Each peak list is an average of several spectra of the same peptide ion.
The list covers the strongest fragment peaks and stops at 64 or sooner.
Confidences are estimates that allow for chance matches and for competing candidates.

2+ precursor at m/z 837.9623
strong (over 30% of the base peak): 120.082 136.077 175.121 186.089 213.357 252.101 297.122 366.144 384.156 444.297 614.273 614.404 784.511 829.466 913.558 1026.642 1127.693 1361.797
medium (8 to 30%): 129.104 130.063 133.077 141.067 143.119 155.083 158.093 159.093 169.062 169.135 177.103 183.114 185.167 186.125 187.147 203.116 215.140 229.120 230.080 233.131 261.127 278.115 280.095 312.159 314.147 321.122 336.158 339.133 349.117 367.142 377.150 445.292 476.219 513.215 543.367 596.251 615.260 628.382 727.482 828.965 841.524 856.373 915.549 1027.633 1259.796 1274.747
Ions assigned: 175.121 y1+ +R, 444.297 y4+ +GVI, 543.367 y5+ +V, 614.404 y6+ +A, 727.482 y7+ +L, 784.511 y8+ +G, 913.558 y9+ +E, 1026.642 y10+ +I, 1127.693 y11+ +T, 1274.747 y12+ +F, 1361.797 y13+ +S, 186.089 b1+ +[Carbamidomethyl]-Q, 314.147 b2+ +Q, 297.122 b2-NH3+, 384.156 b3-NH3+, 158.093 a1+, 828.965 prec-H2O++, 829.466 prec-NH3++, 187.147 internal TI-CO, 215.140 internal TI, 336.158 internal SFT, 120.082 imm. F, 1027.633 y10+ iso1
Shortlist:
#1 [Carbamidomethyl]-QQSFTIEGLAVGVIR	0.99
PTMs: carbamidomethylation on the N-terminus
Formula: C74H123N21O23
Calculated mass: 1673.9101 Da
Explained intensity: 54%
Bond coverage: 12 of 14
Source protein: LexA repressor (lexA, P0A7C2)
Location: 183-197

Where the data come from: Source organism: Escherichia coli. Ions fragmented via HCD.